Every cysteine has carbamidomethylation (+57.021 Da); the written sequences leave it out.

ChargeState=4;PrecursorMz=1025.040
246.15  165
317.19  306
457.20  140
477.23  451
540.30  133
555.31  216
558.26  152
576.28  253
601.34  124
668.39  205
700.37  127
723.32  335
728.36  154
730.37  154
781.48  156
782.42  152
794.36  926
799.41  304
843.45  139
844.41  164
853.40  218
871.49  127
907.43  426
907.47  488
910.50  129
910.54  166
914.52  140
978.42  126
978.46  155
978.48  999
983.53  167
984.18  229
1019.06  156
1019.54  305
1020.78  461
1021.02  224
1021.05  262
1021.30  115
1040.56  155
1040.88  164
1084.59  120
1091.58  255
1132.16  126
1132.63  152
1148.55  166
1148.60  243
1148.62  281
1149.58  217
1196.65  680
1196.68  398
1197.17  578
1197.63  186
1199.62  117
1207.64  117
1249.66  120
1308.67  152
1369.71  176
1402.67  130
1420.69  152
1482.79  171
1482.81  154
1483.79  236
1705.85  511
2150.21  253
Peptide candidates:
- IGVAM[+15.9949]LQAAEQAGLIKPDTIILEPTSGNTGIALAM[+15.9949]VCAAR: confident
Theoretical neutral mass: 4096.1371 Da
Explained intensity: 67%
Cleavages seen: 21 of 39
Neutral mass: 4096.131 Da
Peak identities:
ion	m/z
y2	246.15
y3	317.19
int(PTSGN)	457.20
y4	477.23
int(PDTII)	540.30
int(PTSGNT)	558.26
y5	576.28
b6	601.34
y6	723.32
y7-CH4SO	730.37
b8-H2O	782.42
y7	794.36
y8-CH4SO	843.45
y17-H2O++	844.41
y17++	853.40
b9	871.49
y8	907.43
y9	978.48
b20++	1019.06
p-NH3++++	1020.78
p-NH3++++ M+1	1021.02
p-NH3++++ M+1	1021.05
p-NH3++++ M+2	1021.30
y11-CH4SO	1084.59
y10	1091.58
b22++	1132.16
y11	1148.60
b23++	1196.65
b23++ M+1	1197.17
b12	1199.62
y12	1249.66
b14	1369.71
y14-H2O	1402.67
y14	1420.69
b15	1482.81
b15 M+1	1483.79
y17	1705.85
b21	2150.21

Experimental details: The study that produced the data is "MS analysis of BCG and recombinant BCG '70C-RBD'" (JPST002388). Sample details: organism: Mycobacterium bovis BCG; medium: Sauton medium; extract: SDS-PAGE gel band, in-gel trypsin digest. Protease for the digest: trypsin. The spectra were recorded on TripleTOF 5600.